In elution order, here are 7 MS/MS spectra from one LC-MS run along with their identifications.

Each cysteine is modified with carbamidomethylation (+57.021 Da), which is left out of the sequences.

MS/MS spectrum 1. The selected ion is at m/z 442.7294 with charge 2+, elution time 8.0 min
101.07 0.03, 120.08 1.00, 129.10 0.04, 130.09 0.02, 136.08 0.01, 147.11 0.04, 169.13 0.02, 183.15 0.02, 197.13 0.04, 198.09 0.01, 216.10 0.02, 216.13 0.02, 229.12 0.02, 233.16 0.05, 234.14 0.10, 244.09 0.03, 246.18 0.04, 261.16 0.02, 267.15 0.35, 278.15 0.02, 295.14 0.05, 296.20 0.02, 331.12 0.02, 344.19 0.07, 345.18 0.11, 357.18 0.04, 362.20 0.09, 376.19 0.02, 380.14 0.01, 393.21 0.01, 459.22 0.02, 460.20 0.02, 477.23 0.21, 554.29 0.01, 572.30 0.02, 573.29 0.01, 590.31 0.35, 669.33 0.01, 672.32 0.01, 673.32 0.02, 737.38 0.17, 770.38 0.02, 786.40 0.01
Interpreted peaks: imm(Q) = 101.07; imm(F) = 120.08; y1-H2O = 129.10; y1-NH3 = 130.09; y1 = 147.11; internal-QS-H2O = 198.09; internal-QS = 216.10; y2-H2O = 216.13; internal-ID = 229.12; internal-FI-CO = 233.16; y2 = 234.14; internal-DQ = 244.09; internal-FI = 261.16; a2 = 267.15; b2 = 295.14; internal-DQS = 331.12; y3-H2O = 344.19; y3-NH3 = 345.18; internal-IDQ = 357.18; y3 = 362.20; internal-FID = 376.19; y4-H2O = 459.22; y4-NH3 = 460.20; y4 = 477.23; y5-H2O = 572.30; y5-NH3 = 573.29; y5 = 590.31; y6 = 737.38
Possible sequences:
* FFIDQSK (99%)
Formula: C42H61N9O12 | Theoretical neutral mass: 883.4440 Da | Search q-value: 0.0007 | Neutral mass: 883.444 Da | Order not shown by the fragments: none

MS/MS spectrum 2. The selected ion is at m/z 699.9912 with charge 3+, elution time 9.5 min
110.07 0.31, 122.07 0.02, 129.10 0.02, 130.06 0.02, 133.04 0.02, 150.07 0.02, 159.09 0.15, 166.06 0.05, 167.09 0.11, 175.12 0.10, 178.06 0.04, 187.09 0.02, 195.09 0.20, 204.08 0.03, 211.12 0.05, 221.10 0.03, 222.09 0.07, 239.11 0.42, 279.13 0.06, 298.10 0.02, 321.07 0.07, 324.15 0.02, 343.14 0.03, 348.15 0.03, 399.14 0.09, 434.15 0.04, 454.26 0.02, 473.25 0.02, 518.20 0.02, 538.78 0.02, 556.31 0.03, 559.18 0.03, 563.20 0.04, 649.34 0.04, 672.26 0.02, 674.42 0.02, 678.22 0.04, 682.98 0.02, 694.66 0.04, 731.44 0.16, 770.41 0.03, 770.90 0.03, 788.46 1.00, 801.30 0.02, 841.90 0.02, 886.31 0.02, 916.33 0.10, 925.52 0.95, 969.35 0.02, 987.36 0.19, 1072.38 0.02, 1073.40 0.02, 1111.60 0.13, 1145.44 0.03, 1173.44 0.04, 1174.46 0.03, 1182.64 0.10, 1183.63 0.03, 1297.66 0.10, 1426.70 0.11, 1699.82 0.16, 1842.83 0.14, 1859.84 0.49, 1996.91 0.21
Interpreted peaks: imm(H) = 110.07; imm(C(cam)) = 133.04; imm(W) = 159.09; internal-HG-CO = 167.09; y1 = 175.12; internal-HG = 195.09; a2 = 211.12; b2-H2O = 221.10; b2 = 239.11; internal-HC = 298.10; internal-CC = 321.07; internal-WH = 324.15; b3 = 399.14; internal-CCL = 434.15; y9-H2O^2+ = 454.26; y10^2+ = 556.31; b4 = 559.18; internal-CCLE = 563.20; y12^2+ = 649.34; b5 = 672.26; y6 = 674.42; y7 = 731.44; y8 = 788.46; b6 = 801.30; y15-NH3^2+ = 841.90; b7 = 916.33; y9 = 925.52; b8-H2O = 969.35; b8 = 987.36; y10 = 1111.60; b9 = 1173.44; y11 = 1182.64; y12 = 1297.66; y13 = 1426.70; y15 = 1699.82; y16-NH3 = 1842.83; y16 = 1859.84; y17 = 1996.91
Possible sequences:
* THCCLEDAWHGGSSLLVR (99%)
Formula: C88H136N28O28S2 | Theoretical neutral mass: 2096.9520 Da | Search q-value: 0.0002 | Neutral mass: 2096.952 Da | Order not shown by the fragments: S13-V17

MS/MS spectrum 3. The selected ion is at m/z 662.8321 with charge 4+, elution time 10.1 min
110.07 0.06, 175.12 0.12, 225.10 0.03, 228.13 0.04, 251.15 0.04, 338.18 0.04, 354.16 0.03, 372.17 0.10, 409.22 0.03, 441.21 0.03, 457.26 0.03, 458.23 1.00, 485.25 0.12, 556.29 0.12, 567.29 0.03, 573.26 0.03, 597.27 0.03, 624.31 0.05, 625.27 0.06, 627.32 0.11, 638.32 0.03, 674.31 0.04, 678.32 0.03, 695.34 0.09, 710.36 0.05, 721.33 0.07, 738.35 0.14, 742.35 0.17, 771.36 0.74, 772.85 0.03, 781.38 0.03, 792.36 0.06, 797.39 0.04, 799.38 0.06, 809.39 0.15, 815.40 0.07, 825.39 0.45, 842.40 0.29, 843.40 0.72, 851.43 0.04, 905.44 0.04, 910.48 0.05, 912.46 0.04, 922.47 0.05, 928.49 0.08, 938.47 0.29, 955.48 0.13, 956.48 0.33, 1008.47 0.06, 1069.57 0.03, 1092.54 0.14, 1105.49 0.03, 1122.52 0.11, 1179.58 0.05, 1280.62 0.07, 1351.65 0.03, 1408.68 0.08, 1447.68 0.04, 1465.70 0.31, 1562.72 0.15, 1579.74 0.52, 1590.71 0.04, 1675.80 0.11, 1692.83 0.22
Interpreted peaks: imm(H) = 110.07; y1 = 175.12; internal-SH = 225.10; internal-IN = 228.13; internal-HL = 251.15; internal-SHL = 338.18; b3-H2O = 354.16; b3 = 372.17; internal-SHLA = 409.22; y4-NH3 = 441.21; a4 = 457.26; y4 = 458.23; b4 = 485.25; b5 = 556.29; y5 = 573.26; b6 = 627.32; y6 = 674.31; b7 = 742.35; y7 = 771.36; a8 = 815.40; y8 = 842.40; b8 = 843.40; a9 = 928.49; b9-H2O = 938.47; y9 = 955.48; b9 = 956.48; b10 = 1069.57; y10 = 1092.54; y11 = 1179.58; y12 = 1280.62; y13 = 1351.65; y14 = 1408.68; y15-H2O = 1447.68; y15 = 1465.70; y16-NH3 = 1562.72; y16 = 1579.74; b17-H2O = 1675.80; y17 = 1692.83
Possible sequences:
* FSHLAADTIINGGATSHLAPTDPADR (99%)
Formula: C114H178N34O39 | Theoretical neutral mass: 2647.2990 Da | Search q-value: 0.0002 | Neutral mass: 2647.299 Da | Order not shown by the fragments: F1-H3, P23-D25

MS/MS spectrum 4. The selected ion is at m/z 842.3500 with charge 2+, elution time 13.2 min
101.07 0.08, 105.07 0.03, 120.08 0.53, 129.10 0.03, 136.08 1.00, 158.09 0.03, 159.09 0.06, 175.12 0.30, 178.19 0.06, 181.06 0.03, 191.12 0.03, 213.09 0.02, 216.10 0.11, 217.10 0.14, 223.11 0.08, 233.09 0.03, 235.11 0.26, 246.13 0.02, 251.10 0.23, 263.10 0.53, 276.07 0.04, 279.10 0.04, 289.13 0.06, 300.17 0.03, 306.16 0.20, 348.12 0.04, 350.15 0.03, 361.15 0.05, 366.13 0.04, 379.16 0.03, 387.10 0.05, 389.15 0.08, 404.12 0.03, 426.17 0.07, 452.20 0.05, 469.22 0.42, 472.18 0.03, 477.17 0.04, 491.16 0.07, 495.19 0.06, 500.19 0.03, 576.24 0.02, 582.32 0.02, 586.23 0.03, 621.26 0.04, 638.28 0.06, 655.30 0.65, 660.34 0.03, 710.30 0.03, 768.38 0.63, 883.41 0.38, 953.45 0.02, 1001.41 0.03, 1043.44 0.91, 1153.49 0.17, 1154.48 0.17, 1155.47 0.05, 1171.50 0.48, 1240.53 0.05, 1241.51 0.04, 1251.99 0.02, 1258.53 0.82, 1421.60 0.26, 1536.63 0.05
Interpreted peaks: imm(Q) = 101.07; imm(F) = 120.08; imm(Y) = 136.08; y1-NH3 = 158.09; imm(W) = 159.09; y1 = 175.12; internal-SQ = 216.10; internal-YS-CO = 223.11; internal-YS-H2O = 233.09; a2 = 235.11; internal-YS = 251.10; b2 = 263.10; internal-CD = 276.07; internal-DY = 279.10; y2-NH3 = 289.13; internal-IW = 300.17; y2 = 306.16; internal-DYS-H2O = 348.12; internal-WY = 350.15; internal-YSQ-H2O = 361.15; internal-DYS = 366.13; internal-YSQ = 379.16; internal-CDI = 389.15; internal-QCD = 404.12; b3 = 426.17; y3-NH3 = 452.20; y3 = 469.22; internal-SQCD = 491.16; b4-H2O = 495.19; y9-NH3^2+ = 621.26; y4-NH3 = 638.28; y4 = 655.30; y5 = 768.38; y6 = 883.41; y7 = 1043.44; y8-H2O = 1153.49; y8-NH3 = 1154.48; y8 = 1171.50; y9-H2O = 1240.53; y9-NH3 = 1241.51; y9 = 1258.53; y10 = 1421.60; y11 = 1536.63
Possible sequences:
* FDYSQCDIWYMR (99%)
Formula: C76H102N18O22S2 | Theoretical neutral mass: 1682.6857 Da | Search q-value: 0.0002 | Neutral mass: 1682.685 Da | Order not shown by the fragments: none

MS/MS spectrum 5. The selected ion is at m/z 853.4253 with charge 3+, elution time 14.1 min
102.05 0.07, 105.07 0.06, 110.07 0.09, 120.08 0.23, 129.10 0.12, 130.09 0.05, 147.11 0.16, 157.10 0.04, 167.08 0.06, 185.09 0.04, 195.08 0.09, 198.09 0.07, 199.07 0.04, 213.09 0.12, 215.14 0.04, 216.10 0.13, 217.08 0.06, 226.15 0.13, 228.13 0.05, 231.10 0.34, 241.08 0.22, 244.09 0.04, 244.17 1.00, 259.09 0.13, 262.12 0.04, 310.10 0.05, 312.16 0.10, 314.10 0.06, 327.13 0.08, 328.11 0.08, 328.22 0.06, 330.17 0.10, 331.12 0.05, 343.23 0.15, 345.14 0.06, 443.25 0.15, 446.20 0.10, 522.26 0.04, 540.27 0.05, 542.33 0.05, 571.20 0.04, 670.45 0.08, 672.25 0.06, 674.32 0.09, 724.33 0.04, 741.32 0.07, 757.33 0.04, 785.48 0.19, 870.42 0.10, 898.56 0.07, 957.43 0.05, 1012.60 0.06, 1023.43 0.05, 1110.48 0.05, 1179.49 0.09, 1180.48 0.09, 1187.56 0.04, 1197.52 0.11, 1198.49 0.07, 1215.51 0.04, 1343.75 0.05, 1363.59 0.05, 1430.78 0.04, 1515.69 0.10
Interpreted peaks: a1 = 102.05; imm(H) = 110.07; imm(F) = 120.08; y1-H2O = 129.10; y1-NH3 = 130.09; y1 = 147.11; internal-SP-CO = 157.10; internal-SP-H2O = 167.08; internal-SP = 185.09; internal-SQ-H2O = 198.09; internal-ES-H2O = 199.07; internal-TL = 215.14; internal-SQ = 216.10; internal-ES = 217.08; y2-H2O = 226.15; internal-NL = 228.13; a2 = 231.10; b2-H2O = 241.08; internal-QD = 244.09; y2 = 244.17; b2 = 259.09; internal-FN = 262.12; internal-DTL-H2O = 312.16; internal-ESQ-H2O = 327.13; b3-H2O = 328.11; internal-TLL = 328.22; internal-DTL = 330.17; internal-SQD = 331.12; y3 = 343.23; internal-ESQ = 345.14; internal-LDTL = 443.25; internal-PSFN = 446.20; b5-H2O = 571.20; y6 = 670.45; b6-H2O = 672.25; y7 = 785.48; y8 = 898.56; y9 = 1012.60; b9-H2O = 1023.43; b10-H2O = 1110.48; b11-NH3 = 1198.49; b11 = 1215.51; y12 = 1343.75; y13 = 1430.78
Possible sequences:
* EESQDTLTHSSPSFNLDTLLVPK (90%)
Formula: C111H176N28O41 | Theoretical neutral mass: 2557.2548 Da | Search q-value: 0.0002 | Neutral mass: 2557.254 Da | Order not shown by the fragments: S3-S10, P12-F14, T18-L20

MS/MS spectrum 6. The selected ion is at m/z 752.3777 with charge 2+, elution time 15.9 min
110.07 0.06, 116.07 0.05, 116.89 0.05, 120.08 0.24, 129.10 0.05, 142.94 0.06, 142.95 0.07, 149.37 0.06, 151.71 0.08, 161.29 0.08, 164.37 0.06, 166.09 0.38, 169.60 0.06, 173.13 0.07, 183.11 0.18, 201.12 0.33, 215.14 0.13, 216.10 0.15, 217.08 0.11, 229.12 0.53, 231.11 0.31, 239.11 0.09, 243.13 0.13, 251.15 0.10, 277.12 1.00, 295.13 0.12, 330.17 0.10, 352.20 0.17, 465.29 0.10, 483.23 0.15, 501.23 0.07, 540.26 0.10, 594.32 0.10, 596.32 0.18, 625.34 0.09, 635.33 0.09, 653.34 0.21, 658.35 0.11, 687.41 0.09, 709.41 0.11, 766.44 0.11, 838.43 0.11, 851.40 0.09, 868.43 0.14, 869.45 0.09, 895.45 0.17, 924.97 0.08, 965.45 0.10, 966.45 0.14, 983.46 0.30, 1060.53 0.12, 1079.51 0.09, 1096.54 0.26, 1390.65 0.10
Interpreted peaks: imm(H) = 110.07; imm(F) = 120.08; y1 = 166.09; a2 = 201.12; internal-IE-CO = 215.14; internal-TN = 216.10; internal-DT = 217.08; b2 = 229.12; internal-TH = 239.11; internal-IE = 243.13; internal-HL = 251.15; y2-H2O = 277.12; y2 = 295.13; b3 = 330.17; internal-THL = 352.20; b5-H2O = 483.23; b5 = 501.23; b10-NH3^2+ = 540.26; b11-H2O^2+ = 596.32; y5 = 658.35; b9-H2O = 965.45; b9-NH3 = 966.45; b9 = 983.46; y9 = 1060.53; b10-NH3 = 1079.51; b10 = 1096.54; y12 = 1390.65
Possible sequences:
* LDTNGPFTHLIEF (99%)
Formula: C70H102N16O21 | Theoretical neutral mass: 1502.7405 Da | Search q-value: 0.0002 | Neutral mass: 1502.741 Da | Order not shown by the fragments: P6-T8

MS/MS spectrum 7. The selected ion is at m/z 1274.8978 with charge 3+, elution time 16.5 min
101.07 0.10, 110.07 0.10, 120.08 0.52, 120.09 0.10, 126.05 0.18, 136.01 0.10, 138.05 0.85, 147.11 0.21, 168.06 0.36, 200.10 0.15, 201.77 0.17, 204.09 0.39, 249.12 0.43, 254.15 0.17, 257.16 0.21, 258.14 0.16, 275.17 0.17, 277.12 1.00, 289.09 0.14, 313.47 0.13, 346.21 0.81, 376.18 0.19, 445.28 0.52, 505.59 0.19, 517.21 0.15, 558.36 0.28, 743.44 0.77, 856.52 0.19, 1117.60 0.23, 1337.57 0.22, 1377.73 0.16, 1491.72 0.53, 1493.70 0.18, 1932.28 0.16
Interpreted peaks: imm(Q) = 101.07; imm(H) = 110.07; imm(F) = 120.08; y1 = 147.11; internal-AQ = 200.10; a2 = 249.12; y2-H2O = 257.16; y2-NH3 = 258.14; y2 = 275.17; b2 = 277.12; internal-CQ = 289.09; y3 = 346.21; b3 = 376.18; y4 = 445.28; y5 = 558.36; y7 = 743.44; y8 = 856.52; y10 = 1117.60; b12 = 1337.57; y14 = 1491.72
Possible sequences:
* FEVYDTHGPSGFSCQEDDFLGGMECTLGQIVAQK (90%)
Formula: C165H244N42O57S3 | Theoretical neutral mass: 3821.6648 Da | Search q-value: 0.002 | Neutral mass: 3821.672 Da | Order not shown by the fragments: F1-E2, Y4-F12, S13-L20, G21-E24, C25-T26, G28-Q29

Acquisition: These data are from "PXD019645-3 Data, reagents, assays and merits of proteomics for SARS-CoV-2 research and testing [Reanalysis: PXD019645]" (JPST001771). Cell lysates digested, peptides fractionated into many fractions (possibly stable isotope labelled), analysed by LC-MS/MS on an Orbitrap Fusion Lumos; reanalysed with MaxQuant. Sample details: material: cells. The enzyme used for digestion was trypsin. For these measurements the instrument was Orbitrap Fusion Lumos.